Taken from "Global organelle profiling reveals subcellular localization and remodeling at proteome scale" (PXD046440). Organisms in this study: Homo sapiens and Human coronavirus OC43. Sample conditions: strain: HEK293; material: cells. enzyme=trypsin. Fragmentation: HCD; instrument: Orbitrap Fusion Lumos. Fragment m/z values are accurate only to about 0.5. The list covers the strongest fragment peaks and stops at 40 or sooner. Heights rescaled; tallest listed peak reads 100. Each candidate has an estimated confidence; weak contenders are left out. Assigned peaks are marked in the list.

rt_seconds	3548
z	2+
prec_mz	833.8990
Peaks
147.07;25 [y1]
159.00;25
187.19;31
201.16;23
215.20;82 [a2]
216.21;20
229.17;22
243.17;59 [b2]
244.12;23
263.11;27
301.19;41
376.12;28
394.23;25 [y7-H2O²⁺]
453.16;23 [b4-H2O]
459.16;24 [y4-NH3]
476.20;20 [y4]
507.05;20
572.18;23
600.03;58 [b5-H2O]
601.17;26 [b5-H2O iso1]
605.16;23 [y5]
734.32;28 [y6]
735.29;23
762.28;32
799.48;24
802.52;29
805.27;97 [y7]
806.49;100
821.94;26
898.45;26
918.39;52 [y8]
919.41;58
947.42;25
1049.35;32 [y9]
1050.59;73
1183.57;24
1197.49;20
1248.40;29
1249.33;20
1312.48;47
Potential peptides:
  ELLDM[Oxidation]MIAEEESLK [98%]
Mods: oxidation on M5
Theoretical neutral mass: 1665.7841 Da
Precursor error: -0.4 ppm
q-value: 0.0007
Source protein: Protein regulator of cytokinesis 1 (PRC1, O43663)
Position in protein: 49-62
Neutral mass: 1665.783 Da
Stretches of unproven order: E1-L2, L3-M5, E11-L13